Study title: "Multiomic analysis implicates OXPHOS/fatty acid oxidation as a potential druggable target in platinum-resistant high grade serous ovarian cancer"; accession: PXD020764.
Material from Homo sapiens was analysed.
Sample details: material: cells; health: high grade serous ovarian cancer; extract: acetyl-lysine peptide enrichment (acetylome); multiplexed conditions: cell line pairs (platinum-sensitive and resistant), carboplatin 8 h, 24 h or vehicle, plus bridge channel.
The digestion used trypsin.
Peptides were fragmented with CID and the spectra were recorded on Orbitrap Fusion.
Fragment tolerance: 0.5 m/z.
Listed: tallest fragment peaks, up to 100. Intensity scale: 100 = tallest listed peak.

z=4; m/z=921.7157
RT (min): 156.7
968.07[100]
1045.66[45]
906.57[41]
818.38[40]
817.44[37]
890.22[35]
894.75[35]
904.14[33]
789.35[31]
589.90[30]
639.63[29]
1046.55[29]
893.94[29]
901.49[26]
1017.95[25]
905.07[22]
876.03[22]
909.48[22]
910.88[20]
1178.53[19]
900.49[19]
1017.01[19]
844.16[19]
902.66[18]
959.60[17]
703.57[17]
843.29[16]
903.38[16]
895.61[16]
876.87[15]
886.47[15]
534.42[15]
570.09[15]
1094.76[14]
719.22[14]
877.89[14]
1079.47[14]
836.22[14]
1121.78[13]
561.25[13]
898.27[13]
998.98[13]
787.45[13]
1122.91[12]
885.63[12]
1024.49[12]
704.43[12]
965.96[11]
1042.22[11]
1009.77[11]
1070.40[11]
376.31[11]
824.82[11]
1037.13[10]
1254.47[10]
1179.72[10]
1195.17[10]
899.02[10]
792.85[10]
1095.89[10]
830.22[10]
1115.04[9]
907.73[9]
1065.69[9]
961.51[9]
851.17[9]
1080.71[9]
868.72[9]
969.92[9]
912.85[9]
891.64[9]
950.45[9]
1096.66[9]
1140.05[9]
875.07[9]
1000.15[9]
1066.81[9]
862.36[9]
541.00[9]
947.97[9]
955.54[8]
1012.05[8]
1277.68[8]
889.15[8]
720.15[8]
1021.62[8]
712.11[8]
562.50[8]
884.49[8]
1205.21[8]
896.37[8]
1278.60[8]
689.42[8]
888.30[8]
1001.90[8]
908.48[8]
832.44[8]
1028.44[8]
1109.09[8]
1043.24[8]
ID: [TMT6plex]-WGDAGAEYVVESTGVFTTM[Oxidation]EK[Acetyl]AGAHLQGGAK[TMT6plex] 99%
Modified residues: a TMT 6/10/11-plex tag on the N-terminus, oxidation on M19, acetylation on K21 and a TMT 6/10/11-plex tag on K31 | Chemical formula: C157[13C]8H253N39[15N]2O52S | Mass error: -0.2 ppm | Protein: Glyceraldehyde-3-phosphate dehydrogenase (GAPDH, P04406) | Protein positions: 87-117 | Species: Homo sapiens | Observed mass: 3682.834 Da | Residues whose order the peaks leave open: W1-A6, E7-Y8, E11-T13, T17-L26, G28-A30
Peak identities: y18++ (1045.66) | y15++ (893.94) | b15++ (876.03) | b9+ (1178.53) | y17++ (1017.01) | b8+ (1079.47) | y4+ (561.25) | b6+ (787.45) | y1+ (376.31) | b9+ M+1 (1179.72) | b10+ (1277.68) | b10+ M+1 (1278.60) | y5+ (689.42) | a7+ (888.30)